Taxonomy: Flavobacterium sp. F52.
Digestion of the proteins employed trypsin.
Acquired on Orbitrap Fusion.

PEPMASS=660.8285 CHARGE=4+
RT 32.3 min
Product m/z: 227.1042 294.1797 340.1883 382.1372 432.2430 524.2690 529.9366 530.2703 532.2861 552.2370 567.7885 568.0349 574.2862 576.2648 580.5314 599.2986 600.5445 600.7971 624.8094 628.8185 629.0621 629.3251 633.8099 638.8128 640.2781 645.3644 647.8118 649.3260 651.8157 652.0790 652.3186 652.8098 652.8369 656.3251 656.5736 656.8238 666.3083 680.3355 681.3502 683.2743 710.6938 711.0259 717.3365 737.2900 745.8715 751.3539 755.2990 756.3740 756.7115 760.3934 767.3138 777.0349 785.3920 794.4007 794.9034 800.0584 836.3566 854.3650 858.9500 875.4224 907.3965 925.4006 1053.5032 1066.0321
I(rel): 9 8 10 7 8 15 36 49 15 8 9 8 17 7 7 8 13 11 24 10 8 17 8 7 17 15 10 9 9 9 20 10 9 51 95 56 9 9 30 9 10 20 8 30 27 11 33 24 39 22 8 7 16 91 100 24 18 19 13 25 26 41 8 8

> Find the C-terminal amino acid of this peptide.
Lysine [K].

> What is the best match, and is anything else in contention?
ELMHEDVAKPEITGSKDDLTHFK (high)

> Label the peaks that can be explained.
{"y2": 294.18, "y4": 532.29, "y5": 645.36, "y6": 760.39, "y7": 875.42, "y10(2+)": 574.29, "y11(2+)": 624.81, "y12(2+)": 681.35, "y13(2+)": 745.87, "y14(2+)": 794.40, "y14(3+)": 529.94, "y17(3+)": 629.33, "y19(3+)": 710.69, "y20(3+)": 756.37, "y21(3+)": 800.06, "b5": 640.28, "b6": 755.30, "b7": 854.37, "b8": 925.40, "b9": 1053.50, "y14-H2O(2+)": 785.39, "b6-H2O": 737.29, "b7-H2O": 836.36, "b8-H2O": 907.40, "precursor-H2O(4+)": 656.33, "precursor-NH3(4+)": 656.57, "y14(3+) isotope": 530.27, "precursor-NH3(4+) isotope": 656.82, "y19(3+) isotope": 711.03, "y20(3+) isotope": 756.71, "y14(2+) isotope": 794.90}

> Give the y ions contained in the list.
y2, y4, y5, y6, y7, y10, y11, y12, y13, y14, y17, y19, y20 and y21.

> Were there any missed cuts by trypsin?
Yes, 1; the enzyme did not cut after K16.

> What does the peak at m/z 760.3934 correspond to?
The peak at m/z 760.3934 belongs to y6, i.e. the last 6 residues (DLTHFK), charge 1+.